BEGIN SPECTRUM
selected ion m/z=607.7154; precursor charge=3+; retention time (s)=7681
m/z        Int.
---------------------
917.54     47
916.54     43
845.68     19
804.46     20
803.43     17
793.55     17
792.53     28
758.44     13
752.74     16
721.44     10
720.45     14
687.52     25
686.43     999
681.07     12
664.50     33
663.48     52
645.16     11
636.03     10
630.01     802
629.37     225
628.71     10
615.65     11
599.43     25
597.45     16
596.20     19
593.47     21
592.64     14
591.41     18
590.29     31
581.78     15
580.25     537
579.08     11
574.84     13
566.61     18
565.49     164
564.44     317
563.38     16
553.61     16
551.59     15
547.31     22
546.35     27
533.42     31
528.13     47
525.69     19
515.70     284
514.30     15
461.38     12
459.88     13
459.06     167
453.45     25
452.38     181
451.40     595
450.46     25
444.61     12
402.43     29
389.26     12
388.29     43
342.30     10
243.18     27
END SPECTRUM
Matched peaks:
m/z 451.40: y1
m/z 564.44: y2
m/z 663.48: y3
m/z 792.53: y4
m/z 402.43: b5++
m/z 916.54: b6
m/z 459.06: b6++
m/z 515.70: b7++
m/z 580.25: b8++
m/z 629.37: b9++
m/z 546.35: y2-H2O
m/z 599.43: b3-H2O
m/z 452.38: y1 isotope
m/z 793.55: y4 isotope
Interpretation: (+304.21)-AIQDAILEVLK(+304.21) [very strong, 99%]
Modified residues: a TMTpro tag on the N-terminus and a TMTpro tag on K11 | Theoretical neutral mass: 1820.1268 Da | Error: -1.3 ppm | Backbone bonds with an ion: 6 of 10 | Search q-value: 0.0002 | Species: Homo sapiens | Precursor neutral mass: 1820.124 Da | Stretches of unproven order: A1-A5

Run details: Material from Homo sapiens was analysed. HEK293T cells were subjected to Torin1 treatment or withdrawal of single amino acids, and newly synthesized proteins were labelled with azidohomoalanine, enriched on streptavidin and quantified by TMTpro 16plex. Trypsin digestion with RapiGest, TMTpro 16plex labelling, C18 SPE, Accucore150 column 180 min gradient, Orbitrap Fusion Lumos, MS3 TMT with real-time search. Sample details: strain: HEK293T; material: cultured cells; extract: AHA-labelled newly synthesized proteins, streptavidin enrichment. Proteolysis: trypsin. Acquisition details: instrument Orbitrap Fusion Lumos, fragmentation CID. Fragments were measured at unit resolution, so match them within 0.5 m/z.